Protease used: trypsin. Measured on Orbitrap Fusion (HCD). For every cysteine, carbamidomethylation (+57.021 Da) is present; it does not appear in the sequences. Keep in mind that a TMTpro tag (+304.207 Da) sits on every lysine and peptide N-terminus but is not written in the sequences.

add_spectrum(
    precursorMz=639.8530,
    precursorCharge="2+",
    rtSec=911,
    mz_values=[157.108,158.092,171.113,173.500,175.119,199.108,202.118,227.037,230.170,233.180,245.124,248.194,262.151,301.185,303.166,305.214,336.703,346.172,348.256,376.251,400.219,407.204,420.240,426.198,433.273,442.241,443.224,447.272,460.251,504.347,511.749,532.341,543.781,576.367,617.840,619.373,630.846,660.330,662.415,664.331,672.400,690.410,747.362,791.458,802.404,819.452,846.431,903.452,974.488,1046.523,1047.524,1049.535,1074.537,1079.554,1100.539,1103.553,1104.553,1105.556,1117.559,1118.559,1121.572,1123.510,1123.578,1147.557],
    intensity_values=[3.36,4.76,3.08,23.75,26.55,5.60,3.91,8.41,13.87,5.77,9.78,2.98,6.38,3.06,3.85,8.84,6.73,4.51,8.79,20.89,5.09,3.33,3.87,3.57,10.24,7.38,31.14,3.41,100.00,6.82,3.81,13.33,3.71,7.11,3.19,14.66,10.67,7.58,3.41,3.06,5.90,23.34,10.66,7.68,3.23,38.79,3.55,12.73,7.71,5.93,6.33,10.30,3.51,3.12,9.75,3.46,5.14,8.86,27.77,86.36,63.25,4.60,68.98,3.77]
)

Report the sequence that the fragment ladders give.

The 2+ precursor at m/z 639.8530 corresponds to a neutral mass of 1277.691 Da.

Series: y; read from: C-terminus; start: water plus a proton (19.018):
y1 175.119: +156.101 = R
y2 262.151: +87.032 = S
y4 460.251: +198.100 = a gap that may be P + T (this step gives no order)
y6 660.330: +200.079 = a gap that may be A + E (this step gives no order)
y7 747.362: +87.032 = S
y8 846.431: +99.069 = V
y9 903.452: +57.021 = G
From the last y ion to the whole peptide (MH+): 375.25 = A with the terminal +304.21

b series (read from the N-terminus; start 1.007, a proton):
b1 376.251: +375.244 = A with the terminal +304.21
b2 433.273: +57.022 = G
b3 532.341: +99.068 = V
b4 619.373: +87.032 = S
b5 690.410: +71.037 = A
b6 819.452: +129.042 = E

These steps get as far as AGVSAE(198.100 Da)SR, leaving the gaps open.

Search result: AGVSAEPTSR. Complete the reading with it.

198.100: PT, 198.100 by calculation
Peptide mass: 1277.690 Da (calculated).

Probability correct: 99%
What each peak is:
- y4, 460.251
- b6, 819.452
- y4-NH3, 443.224
- y1, 175.119
- b5, 690.410
- b1, 376.251
- b4, 619.373
- b3, 532.341
- y9, 903.452
- parent-H2O^2, 630.846
- y7, 747.362
- b2, 433.273
- y2-NH3, 245.124
- cleaved tag, 305.214
- a1, 348.256
- a6, 791.458
- y6, 660.330
- y4-H2O, 442.241
- a3, 504.347
- y2, 262.151
- b5-H2O, 672.400
- int. PT, 199.108
- y1-NH3, 158.092
- y3-NH3, 346.172
- y8, 846.431
- a5, 662.415
- y1-H2O, 157.108
- int. PT-CO, 171.113